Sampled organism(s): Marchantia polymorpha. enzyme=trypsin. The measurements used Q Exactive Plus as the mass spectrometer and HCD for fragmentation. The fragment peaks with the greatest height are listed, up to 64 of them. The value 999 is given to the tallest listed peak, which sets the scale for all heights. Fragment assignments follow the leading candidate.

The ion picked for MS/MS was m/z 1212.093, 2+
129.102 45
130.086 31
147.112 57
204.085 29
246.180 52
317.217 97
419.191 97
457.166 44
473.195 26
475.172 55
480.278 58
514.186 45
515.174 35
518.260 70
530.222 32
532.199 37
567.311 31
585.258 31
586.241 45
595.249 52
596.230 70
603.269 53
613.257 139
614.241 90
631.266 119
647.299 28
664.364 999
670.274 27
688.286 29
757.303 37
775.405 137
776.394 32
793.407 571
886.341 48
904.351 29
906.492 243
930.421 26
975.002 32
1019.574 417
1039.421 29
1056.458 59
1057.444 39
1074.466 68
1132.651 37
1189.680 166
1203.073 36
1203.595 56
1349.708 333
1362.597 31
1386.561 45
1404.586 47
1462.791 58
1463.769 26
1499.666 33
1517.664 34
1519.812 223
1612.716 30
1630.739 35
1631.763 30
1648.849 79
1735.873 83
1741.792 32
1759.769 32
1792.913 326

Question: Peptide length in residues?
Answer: The peptide has 24 residues.

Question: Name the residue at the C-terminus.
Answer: K (lysine).

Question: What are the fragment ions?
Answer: {"147.11": "y1 +K", "246.18": "y2 +V", "317.22": "y3 +A", "480.28": "y4 +Y", "567.31": "y5 +S", "664.36": "y6 +P", "793.41": "y7 +E", "906.49": "y8 +I", "1019.57": "y9 +L", "1132.65": "y10 +I", "1189.68": "y11 +G", "1349.71": "y12 +C(cam)", "1462.79": "y13 +I", "1519.81": "y14 +G", "1648.85": "y15 +E", "1735.87": "y16 +S", "1792.91": "y17 +G", "975.00": "y19++ +GV", "475.17": "b5", "532.20": "b6 +G", "631.27": "b7 +V", "688.29": "b8 +G", "1074.47": "b12", "129.10": "y1-H2O", "130.09": "y1-NH3", "457.17": "b5-H2O", "514.19": "b6-H2O", "515.17": "b6-NH3", "613.26": "b7-H2O", "614.24": "b7-NH3", "670.27": "b8-H2O", "757.30": "b9-H2O", "1056.46": "b12-H2O", "1057.44": "b12-NH3", "1499.67": "b16-H2O", "1741.79": "b18-H2O", "603.27": "a7", "1203.07": "precursor-H2O++", "419.19": "internal-PSYA", "518.26": "internal-PSYAV"}

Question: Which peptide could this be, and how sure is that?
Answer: GTNSDGVGSEGIC(cam)GILIEPSYAVK
Confidence in the match: 99%

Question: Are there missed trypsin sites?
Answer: Zero missed sites.

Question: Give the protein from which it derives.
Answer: Granulins domain-containing protein (AXG93_223s1220, A0A176W807), residues 366 to 389.